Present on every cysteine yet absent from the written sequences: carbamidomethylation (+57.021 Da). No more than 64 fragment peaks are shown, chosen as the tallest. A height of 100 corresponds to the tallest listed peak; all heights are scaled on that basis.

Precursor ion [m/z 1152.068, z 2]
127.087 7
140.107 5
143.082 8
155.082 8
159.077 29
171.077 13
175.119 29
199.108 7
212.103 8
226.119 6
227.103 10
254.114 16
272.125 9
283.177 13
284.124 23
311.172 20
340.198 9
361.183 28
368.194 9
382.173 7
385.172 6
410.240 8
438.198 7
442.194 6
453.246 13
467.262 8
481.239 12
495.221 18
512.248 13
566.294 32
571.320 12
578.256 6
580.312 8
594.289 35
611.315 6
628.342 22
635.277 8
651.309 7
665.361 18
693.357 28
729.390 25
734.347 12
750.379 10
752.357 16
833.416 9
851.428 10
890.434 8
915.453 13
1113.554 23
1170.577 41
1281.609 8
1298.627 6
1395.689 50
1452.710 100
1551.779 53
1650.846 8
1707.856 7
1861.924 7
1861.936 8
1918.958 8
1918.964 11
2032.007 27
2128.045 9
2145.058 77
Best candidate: TGP(+15.99)P(+15.99)GPGGVVGPQGPTGETGPIGER
ID confidence: 0.90
Monoisotopic mass: 2302.1190 Da; Bonds covered: 18 of 24; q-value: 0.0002; Organism: Equus caballus
Assigned peaks: 175.119 y1; 361.183 y3; 571.320 y5; 628.342 y6; 729.390 y7; 915.453 y9; 1113.554 y11; 1170.577 y12; 1298.627 y13; 1395.689 y14; 1452.710 y15; 1551.779 y16; 1650.846 y17; 1707.856 y18; 1861.936 y20; 1918.964 y21; 2032.007 y22; 2145.058 y23; 159.077 b2; 272.125 b3; 385.172 b4; 442.194 b5; 752.357 b9; 851.428 b10; 611.315 y6-NH3; 1281.609 y13-NH3; 2128.045 y23-NH3; 254.114 b3-H2O; 578.256 b7-H2O; 635.277 b8-H2O; 734.347 b9-H2O; 833.416 b10-H2O; 890.434 b11-H2O; 127.087 GP-CO internal; 143.082 GP(+15.99)-CO internal; 155.082 GP internal; 171.077 GP(+15.99) internal; 199.108 PT internal; 212.103 GPG internal; 226.119 PQ internal; 227.103 P(+15.99)P(+15.99) internal; 284.124 GP(+15.99)P(+15.99) internal; 311.172 PGGV internal; 382.173 P(+15.99)GPGG internal; 410.240 PGGVV internal; 438.198 P(+15.99)P(+15.99)GPG internal; 467.262 PGGVVG internal; 481.239 PQGPT internal; 495.221 P(+15.99)P(+15.99)GPGG internal

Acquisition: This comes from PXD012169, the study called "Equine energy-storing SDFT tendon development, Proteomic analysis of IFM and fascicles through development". Sample organism: Equus caballus. Sample conditions: material: superficial digital flexor tendon fascicles; time: foetus (6-9 months gestation). Enzyme: trypsin. Run on Q Exactive.